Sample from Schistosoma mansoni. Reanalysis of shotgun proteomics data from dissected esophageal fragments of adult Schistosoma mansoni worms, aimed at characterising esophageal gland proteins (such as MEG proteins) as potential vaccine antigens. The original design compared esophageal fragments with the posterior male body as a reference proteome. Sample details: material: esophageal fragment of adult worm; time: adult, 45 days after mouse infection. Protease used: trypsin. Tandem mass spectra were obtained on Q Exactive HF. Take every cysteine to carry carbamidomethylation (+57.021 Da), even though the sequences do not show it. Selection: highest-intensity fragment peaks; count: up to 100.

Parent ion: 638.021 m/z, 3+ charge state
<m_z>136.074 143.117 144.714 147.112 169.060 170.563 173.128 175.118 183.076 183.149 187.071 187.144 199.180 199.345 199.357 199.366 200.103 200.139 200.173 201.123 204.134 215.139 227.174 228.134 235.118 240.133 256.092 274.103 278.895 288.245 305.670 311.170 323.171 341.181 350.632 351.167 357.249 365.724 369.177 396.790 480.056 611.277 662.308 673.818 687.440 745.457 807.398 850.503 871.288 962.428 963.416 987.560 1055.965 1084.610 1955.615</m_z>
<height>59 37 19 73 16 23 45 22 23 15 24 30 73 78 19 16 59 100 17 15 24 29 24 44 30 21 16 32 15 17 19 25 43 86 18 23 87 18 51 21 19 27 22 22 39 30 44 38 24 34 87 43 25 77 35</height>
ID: EGSLIITNPHYTTKPLK 99%
Modified residues: none | Theoretical neutral mass: 1911.0466 Da | Explained intensity: 28% | Precursor neutral mass: 1911.041 Da | Stretches of unproven order: E1-G2, L4-N8, T12-K14, P15-L16
Peak identities:
357.249 → y3
1084.610 → y9
147.112 → y1
136.074 → immonium Y
369.177 → b4-H2O
987.560 → y8
687.440 → y6
850.503 → y7
274.103 → b3
187.071 → b2
169.060 → b2-H2O
256.092 → b3-H2O